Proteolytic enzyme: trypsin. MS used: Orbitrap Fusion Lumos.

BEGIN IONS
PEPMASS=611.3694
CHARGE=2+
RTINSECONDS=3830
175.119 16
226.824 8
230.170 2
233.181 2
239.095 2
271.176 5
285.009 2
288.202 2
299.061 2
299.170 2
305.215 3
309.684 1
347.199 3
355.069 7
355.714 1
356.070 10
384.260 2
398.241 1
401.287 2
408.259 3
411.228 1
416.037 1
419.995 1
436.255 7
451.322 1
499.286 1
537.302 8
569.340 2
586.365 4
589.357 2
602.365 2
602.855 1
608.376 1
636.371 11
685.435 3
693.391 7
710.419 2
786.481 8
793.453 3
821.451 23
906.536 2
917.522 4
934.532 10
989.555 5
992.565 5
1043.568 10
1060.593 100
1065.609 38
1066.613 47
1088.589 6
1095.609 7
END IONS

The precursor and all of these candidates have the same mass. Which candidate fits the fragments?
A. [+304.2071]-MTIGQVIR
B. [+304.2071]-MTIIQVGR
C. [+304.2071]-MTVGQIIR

Final answer: C, [+304.2071]-MTVGQIIR. Matching b and y ions: 7 for A, 5 for B and 12 for C.

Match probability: 0.99
Fragment assignments:
175.119 y1
271.176 y2-NH3
288.202 y2
299.170 internal GQI
305.215 tag ion
384.260 y3-NH3
398.241 internal VGQI
401.287 y3
408.259 a1
436.255 b1
537.302 b2
569.340 y5-NH3
586.365 y5
602.365 precursor-H2O^2
602.855 precursor-NH3^2
608.376 a3
636.371 b3
685.435 y6
693.391 b4
786.481 y7
793.453 a5
821.451 b5
906.536 a6
934.532 b6